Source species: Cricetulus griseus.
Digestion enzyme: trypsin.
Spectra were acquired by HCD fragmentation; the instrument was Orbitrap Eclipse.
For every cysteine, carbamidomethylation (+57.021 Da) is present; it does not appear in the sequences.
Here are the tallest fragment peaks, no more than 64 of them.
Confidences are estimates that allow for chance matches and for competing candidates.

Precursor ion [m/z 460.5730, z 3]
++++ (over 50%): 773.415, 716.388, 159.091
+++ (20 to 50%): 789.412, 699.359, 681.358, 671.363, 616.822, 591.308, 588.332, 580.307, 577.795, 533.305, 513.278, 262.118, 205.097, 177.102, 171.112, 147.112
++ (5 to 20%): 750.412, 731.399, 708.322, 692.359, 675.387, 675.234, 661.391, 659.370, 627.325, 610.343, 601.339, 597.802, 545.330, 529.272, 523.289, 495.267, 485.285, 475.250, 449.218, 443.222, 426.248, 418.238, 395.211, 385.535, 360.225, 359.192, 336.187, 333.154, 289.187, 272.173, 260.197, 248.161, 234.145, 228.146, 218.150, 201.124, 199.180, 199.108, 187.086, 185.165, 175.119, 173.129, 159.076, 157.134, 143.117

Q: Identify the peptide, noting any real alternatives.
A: ARPTSWTGFQTK
Confidence: very high

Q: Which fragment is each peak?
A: 147.112 is y1, 248.161 is y2, 523.289 is y4, 580.307 is y5, 681.358 is y6, 228.146 is b2, 426.248 is b4, 513.278 is b5, 699.359 is b6, 359.192 is y3-17, 495.267 is b5-18, 485.285 is a5, 671.363 is a6, 159.091 is Imm-W
Another precursor seems to contribute: FGGALDAAAK, 2+, precursor 460.74. Ions: 205.097 is b2, 218.150 is y2, 262.118 is b3, 289.187 is y3, 333.154 is b4, 360.225 is y4, 475.250 is y5, 588.332 is y6, 659.370 is y7, 773.415 is y9